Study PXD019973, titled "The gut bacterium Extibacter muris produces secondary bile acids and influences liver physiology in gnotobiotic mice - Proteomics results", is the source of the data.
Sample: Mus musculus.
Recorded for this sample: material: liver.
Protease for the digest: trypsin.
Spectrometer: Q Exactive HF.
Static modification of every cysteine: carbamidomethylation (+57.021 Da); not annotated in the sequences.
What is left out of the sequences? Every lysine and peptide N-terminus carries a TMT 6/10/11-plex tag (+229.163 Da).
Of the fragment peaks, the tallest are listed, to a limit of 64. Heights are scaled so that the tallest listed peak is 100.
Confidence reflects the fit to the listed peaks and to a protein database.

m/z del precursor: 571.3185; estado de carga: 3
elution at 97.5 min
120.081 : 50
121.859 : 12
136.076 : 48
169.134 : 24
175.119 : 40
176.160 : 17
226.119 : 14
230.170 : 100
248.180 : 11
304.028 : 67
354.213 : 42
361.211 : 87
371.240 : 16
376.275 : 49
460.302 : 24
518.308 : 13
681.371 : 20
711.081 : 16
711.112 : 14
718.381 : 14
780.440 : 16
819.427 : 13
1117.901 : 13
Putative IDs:
- MPPYTIVYFPVR 0.99
Modified residues: only the fixed ones
Chemical formula: C81[13C]4H127N16[15N]O18S
Calculated monoisotopic mass: 1710.9370 Da
Mass error: -2.0 ppm
Backbone bonds with an ion: 8 of 11
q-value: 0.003
Protein match: Glutathione S-transferase P 1 (Gstp1, P19157)
Residues: 1-12
Organism: Mus musculus
Stretches of unproven order: P2-Y4, P10-V11
Interpreted peaks:
  120.081 imm(F)
  136.076 imm(Y)
  175.119 y1
  230.170 tag ion
  354.213 y3-NH3
  361.211 b1
  371.240 y3
  518.308 y4
  681.371 y5
  718.381 b4
  780.440 y6
  819.427 b5